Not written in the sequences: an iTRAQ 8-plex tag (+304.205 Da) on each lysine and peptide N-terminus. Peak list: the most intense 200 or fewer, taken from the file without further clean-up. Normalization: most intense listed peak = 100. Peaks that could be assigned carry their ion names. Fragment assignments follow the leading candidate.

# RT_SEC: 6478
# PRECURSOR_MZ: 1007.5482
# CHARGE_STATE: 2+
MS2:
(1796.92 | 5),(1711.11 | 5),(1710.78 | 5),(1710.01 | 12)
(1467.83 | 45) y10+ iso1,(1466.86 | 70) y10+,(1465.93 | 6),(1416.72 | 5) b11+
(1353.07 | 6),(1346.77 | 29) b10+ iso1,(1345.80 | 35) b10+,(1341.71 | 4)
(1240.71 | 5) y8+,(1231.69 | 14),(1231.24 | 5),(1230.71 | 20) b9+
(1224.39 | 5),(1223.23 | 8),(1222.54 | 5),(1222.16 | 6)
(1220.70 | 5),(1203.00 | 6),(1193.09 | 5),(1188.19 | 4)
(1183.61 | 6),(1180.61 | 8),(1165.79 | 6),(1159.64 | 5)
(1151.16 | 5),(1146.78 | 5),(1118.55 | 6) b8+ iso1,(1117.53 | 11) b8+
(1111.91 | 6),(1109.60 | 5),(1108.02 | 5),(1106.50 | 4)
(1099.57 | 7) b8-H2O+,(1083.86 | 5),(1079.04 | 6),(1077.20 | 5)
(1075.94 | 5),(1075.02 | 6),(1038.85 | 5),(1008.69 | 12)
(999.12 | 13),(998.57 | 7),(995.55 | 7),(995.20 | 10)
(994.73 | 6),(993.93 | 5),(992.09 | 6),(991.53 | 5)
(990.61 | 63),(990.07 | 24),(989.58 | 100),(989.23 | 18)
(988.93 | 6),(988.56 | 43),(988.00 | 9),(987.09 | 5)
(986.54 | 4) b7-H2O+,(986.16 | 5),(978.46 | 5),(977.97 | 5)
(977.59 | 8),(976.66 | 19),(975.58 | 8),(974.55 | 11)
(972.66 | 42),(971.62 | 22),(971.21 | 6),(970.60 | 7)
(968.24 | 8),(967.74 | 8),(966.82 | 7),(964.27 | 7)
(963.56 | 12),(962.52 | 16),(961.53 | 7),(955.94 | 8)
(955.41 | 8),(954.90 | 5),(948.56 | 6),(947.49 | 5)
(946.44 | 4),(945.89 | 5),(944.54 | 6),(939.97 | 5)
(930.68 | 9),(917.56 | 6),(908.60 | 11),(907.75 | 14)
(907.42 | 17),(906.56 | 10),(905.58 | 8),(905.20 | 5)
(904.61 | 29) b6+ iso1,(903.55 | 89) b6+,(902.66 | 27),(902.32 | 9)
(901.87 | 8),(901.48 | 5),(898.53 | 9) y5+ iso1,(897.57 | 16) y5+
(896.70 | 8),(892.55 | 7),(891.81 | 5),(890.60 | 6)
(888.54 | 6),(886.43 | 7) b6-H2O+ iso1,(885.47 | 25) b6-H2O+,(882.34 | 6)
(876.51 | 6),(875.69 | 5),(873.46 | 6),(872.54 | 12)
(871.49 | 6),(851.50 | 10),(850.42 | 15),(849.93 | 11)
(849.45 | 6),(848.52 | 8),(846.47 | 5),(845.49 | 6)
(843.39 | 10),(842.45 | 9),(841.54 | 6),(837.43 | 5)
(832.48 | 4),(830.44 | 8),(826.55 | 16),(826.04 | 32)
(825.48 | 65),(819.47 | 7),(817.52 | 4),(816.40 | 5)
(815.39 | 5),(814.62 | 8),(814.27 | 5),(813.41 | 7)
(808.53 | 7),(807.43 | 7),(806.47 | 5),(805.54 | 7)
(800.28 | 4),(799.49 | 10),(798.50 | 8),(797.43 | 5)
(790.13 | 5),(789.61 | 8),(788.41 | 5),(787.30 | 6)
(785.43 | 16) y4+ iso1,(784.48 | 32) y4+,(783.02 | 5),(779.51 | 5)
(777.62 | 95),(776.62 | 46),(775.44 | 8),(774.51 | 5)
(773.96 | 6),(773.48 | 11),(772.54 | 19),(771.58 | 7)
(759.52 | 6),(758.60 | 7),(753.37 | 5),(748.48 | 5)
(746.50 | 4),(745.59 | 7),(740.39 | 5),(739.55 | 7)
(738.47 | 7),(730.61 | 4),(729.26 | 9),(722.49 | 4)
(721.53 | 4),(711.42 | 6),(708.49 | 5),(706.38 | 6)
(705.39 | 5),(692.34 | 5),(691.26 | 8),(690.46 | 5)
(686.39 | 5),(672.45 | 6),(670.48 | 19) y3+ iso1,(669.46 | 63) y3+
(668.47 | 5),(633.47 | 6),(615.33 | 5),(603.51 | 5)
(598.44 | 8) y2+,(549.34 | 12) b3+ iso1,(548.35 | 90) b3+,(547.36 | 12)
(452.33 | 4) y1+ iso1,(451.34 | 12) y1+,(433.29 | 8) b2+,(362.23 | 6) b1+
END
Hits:
1. GADPEETILN[+0.9840]AFK [0.99]
Monoisotopic mass: 2013.0880 Da
Precursor error: -3.1 ppm
Bond coverage: 10 of 12
Neutral mass: 2013.082 Da
Order not shown by the fragments: P4-E5, T7-I8

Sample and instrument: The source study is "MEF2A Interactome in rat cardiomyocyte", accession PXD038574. Species: Rattus norvegicus. Conditions of this sample: strain: Sprague Dawley; material: primary neonatal cardiomyocytes; treatment: anti-Flag immunoprecipitation; medium: DMEM/F12 with 10% fetal bovine serum; mixed conditions: 3 Flag-MEF2A transfected and 3 non-transfected control IPs. enzyme=trypsin. Tandem mass spectra were obtained on Orbitrap Fusion by means of CID fragmentation. Fragment m/z values are accurate only to about 0.5.